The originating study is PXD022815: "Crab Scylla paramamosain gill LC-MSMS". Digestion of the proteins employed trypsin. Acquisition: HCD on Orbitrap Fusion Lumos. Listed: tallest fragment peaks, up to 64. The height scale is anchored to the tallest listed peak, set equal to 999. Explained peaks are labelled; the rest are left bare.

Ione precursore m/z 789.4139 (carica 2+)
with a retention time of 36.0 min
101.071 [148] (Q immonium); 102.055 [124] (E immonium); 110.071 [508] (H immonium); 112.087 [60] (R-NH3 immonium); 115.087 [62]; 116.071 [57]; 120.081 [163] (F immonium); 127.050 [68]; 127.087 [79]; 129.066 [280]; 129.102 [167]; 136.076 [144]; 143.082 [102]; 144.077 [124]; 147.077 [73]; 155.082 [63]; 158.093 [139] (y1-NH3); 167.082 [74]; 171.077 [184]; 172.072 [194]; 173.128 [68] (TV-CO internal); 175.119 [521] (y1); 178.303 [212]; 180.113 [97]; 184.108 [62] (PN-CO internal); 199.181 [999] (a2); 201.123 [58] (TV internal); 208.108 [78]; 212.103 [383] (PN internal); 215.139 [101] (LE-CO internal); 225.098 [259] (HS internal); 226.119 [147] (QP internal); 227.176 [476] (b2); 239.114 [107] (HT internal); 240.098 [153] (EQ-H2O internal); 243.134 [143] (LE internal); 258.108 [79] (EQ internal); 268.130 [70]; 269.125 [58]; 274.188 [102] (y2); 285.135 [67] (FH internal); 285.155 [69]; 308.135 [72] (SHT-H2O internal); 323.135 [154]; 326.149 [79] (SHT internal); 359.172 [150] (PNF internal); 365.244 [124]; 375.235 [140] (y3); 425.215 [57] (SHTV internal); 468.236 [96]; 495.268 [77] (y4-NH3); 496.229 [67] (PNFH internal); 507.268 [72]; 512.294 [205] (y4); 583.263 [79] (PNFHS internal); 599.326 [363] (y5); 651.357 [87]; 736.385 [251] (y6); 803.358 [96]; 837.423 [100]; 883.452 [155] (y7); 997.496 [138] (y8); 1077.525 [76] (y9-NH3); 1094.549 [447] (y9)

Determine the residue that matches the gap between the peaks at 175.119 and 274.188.
It works out to 99.069, which fits valine (V) (residue mass 99.068).

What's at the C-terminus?
Residue: arginine (R).

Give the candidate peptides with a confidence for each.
{"LLEQPNFHSHTVR": "secure, 99%"}